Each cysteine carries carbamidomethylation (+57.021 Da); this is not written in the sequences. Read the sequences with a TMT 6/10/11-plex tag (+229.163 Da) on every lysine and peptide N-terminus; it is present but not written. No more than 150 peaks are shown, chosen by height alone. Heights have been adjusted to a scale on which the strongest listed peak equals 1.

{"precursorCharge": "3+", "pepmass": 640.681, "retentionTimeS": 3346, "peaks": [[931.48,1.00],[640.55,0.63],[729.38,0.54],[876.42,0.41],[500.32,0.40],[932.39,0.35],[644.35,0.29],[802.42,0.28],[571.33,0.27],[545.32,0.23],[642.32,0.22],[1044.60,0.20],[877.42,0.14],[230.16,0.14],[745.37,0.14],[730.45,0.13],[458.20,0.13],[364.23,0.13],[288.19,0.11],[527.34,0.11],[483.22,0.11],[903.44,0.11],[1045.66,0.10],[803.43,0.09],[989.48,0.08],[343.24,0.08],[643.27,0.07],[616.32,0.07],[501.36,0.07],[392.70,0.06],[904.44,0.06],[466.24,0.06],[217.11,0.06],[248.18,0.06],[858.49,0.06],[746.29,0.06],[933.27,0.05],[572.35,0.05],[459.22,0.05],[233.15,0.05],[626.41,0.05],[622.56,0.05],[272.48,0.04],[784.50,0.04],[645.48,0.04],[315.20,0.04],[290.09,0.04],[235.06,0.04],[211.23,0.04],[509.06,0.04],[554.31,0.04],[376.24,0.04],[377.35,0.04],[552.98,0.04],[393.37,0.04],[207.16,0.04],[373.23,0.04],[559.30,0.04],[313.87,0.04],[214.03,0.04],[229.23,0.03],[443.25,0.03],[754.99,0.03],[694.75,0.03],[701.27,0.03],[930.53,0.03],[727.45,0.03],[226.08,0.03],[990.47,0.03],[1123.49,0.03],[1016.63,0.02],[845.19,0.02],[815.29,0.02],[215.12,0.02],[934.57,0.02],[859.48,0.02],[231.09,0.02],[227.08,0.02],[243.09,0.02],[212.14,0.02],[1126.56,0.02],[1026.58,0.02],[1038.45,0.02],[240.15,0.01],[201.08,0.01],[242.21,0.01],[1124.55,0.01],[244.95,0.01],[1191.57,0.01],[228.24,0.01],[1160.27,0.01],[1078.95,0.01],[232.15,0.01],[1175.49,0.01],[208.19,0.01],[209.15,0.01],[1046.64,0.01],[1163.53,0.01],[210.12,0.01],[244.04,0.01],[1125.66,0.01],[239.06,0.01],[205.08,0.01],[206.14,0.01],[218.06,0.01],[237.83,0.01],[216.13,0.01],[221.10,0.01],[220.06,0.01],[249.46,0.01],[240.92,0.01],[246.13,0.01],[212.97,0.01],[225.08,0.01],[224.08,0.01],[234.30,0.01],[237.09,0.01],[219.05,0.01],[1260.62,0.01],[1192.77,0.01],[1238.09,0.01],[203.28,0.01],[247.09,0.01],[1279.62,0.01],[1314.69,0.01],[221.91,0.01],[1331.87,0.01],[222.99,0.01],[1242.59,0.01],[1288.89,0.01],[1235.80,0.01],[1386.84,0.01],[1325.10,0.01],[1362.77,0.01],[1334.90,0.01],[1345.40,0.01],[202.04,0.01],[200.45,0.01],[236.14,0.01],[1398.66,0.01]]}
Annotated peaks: y2 290.09, a1 315.20, b1 343.24, b2 458.20, b2 iso1 459.22, y4-NH3 483.22, y4 500.32, y4 iso1 501.36, b3-H2O 527.34, b3 545.32, y5-NH3 554.31, y5 571.33, y5 iso1 572.35, a4 616.32, b4-H2O 626.41, b4 644.35, b4 iso1 645.48, b5-H2O 727.45, y7 729.38, y7 iso1 730.45, b5 745.37, b5 iso1 746.29, b6-H2O 784.50, b6 802.42, b6 iso1 803.43, y8 876.42, y8 iso1 877.42, a7 903.44, b7 931.48, b7 iso1 932.39, y9 989.48, y9 iso1 990.47, b8 1044.60, b8 iso1 1045.66
Proposed peptide: IDSVTGEIFSAAPLDR (secure, 99%)
Backbone bonds with an ion: 12 of 15
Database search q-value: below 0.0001
From protein: Cadherin-17 (Cdh17, Q9R100)
Protein positions: 611-626
Organism: Mus musculus
Residues the ladder does not order: S10-A11, P13-L14, D15-R16

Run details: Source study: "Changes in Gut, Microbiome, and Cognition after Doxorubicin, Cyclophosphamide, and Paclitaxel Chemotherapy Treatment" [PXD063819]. Organism of origin: Mus musculus. Enzyme used for proteolysis: trypsin. Measured on Orbitrap Eclipse. Fragment m/z values are accurate only to about 0.5.